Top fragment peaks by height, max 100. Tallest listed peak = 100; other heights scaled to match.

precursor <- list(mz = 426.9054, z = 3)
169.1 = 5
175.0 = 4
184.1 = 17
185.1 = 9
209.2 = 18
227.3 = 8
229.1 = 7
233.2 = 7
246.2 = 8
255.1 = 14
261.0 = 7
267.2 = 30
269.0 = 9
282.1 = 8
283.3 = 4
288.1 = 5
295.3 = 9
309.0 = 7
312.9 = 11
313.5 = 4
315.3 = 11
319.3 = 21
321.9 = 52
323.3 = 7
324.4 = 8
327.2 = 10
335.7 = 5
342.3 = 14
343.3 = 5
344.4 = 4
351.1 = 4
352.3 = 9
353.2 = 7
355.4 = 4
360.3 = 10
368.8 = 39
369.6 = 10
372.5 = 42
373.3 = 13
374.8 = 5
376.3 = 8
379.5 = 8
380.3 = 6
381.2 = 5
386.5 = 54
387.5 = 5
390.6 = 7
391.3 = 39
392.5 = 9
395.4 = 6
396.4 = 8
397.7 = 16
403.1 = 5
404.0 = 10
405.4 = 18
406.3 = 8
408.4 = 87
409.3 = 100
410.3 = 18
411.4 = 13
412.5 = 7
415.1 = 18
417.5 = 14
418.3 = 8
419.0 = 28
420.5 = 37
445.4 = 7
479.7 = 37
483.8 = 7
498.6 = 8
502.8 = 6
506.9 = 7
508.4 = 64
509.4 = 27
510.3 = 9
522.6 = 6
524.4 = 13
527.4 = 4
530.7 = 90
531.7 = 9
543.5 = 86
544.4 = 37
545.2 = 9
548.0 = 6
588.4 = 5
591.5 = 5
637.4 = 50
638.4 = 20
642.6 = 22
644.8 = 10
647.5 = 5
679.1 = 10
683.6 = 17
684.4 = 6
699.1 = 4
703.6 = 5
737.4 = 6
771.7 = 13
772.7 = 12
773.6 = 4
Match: KGPIFVEWFR, probability 0.98
Modified residues: none
Theoretical neutral mass: 1277.6921 Da
Cleavages seen: 5 of 9
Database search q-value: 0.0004
Measured neutral mass: 1277.694 Da
Residues whose order the peaks leave open: K1-I4, F9-R10
Annotated peaks: 508.4 = y3; 637.4 = y4; 368.8 = y5++; 396.4 = b4; 543.5 = b5; 642.6 = b6; 321.9 = b6++; 386.5 = b7++; 479.7 = b8++; 509.4 = y3 iso1; 544.4 = b5 iso1; 638.4 = y4 iso1

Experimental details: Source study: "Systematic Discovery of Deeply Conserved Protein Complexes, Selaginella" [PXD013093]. The sample was prepared from Selaginella moellendorffii. The sample: run type: fraction series; material: green tissue; extract: native protein extract, size exclusion chromatography; fraction: SEC fraction 12. The sample was digested using trypsin. The peptides were measured on Orbitrap Fusion Lumos. Fragments were measured at unit resolution, so match them within 0.5 m/z.